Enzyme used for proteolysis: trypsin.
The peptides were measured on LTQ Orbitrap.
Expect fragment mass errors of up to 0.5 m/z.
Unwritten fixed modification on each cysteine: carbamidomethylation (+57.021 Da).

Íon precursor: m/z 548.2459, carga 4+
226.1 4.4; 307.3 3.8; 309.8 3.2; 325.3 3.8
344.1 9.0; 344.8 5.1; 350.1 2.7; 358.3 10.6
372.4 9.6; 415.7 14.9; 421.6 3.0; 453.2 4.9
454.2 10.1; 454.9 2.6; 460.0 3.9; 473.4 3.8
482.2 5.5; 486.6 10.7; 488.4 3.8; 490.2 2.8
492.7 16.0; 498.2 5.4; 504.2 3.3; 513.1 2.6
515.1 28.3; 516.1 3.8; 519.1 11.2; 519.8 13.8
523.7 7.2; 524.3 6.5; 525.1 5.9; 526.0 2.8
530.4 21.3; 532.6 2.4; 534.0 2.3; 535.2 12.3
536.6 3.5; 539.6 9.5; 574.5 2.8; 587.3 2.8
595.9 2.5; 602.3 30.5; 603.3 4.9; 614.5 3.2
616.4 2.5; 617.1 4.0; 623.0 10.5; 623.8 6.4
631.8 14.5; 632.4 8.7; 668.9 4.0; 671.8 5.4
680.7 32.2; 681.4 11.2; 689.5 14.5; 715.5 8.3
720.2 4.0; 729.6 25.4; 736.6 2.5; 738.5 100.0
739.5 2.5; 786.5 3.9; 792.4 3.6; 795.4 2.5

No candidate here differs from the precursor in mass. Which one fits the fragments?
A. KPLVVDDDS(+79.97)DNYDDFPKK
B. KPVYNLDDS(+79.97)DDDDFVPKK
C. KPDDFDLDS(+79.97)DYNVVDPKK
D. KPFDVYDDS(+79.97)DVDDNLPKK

B, namely KPVYNLDDS(+79.97)DDDDFVPKK. The matched b and y ions number 5 for A, 22 for B, 13 for C and 12 for D.

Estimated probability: 99%
Peak assignments: 738.5 -> y12++, 680.7 -> y11++ or b12-H3PO4++, 602.3 -> b5, 729.6 -> b12++ or y12-H2O++, 530.4 -> y13+++, 689.5 -> y12-H3PO4++, 358.3 -> b6++, 623.0 -> b11-H3PO4++ or y15+++, 372.4 -> y3, 715.5 -> b6, 603.3 -> b5 M+1, 226.1 -> b2, 307.3 -> b3-H2O, 325.3 -> b3, 488.4 -> b4